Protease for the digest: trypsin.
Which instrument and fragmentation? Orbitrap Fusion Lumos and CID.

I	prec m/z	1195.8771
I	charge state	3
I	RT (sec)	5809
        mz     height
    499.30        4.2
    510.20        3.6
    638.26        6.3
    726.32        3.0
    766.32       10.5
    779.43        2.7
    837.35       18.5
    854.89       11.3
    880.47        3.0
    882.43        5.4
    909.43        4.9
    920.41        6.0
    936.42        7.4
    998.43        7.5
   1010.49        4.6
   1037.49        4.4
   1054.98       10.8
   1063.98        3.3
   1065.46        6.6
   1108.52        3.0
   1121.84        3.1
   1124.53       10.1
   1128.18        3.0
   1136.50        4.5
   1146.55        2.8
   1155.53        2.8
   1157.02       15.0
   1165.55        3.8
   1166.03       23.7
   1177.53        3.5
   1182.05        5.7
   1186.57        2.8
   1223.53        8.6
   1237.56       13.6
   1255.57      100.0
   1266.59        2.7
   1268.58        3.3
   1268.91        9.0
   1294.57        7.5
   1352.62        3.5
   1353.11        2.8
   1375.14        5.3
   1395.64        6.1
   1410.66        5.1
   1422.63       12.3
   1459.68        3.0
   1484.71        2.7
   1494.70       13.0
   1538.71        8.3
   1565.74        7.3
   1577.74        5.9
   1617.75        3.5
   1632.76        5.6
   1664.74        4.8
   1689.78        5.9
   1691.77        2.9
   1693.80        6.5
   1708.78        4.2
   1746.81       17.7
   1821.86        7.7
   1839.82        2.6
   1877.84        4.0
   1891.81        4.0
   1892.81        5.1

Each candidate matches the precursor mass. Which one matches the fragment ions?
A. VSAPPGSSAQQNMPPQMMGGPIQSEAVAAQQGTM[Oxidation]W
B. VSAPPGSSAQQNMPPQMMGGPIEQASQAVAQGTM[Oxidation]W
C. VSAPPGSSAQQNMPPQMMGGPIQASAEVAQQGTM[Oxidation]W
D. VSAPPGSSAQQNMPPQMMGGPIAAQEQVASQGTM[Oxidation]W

Which one? C, VSAPPGSSAQQNMPPQMMGGPIQASAEVAQQGTM[Oxidation]W.

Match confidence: good, 90%
Alternatives: VSAPPGSSAQQNMPPQMMGGPIQASAEVAQQGTMW[Oxidation] (speculative, 5%)
Ion assignments (top candidate):
- 1255.57: b13
- 837.35: y7
- 1746.81: y17
- 1237.56: b13-H2O
- 1422.63: y13
- 766.32: y6
- 1124.53: b12
- 1223.53: y11
- 1294.57: y12
- 936.42: y8
- 1065.46: y9
- 638.26: y5
- 1577.74: b16
- 1689.78: y16
- 1632.76: y15
- 882.43: b10
- 1010.49: b11
- 1136.50: y10
- 1708.78: b17
- 1877.84: y18
- 510.20: y4
- 1352.62: b14
- 1839.82: b18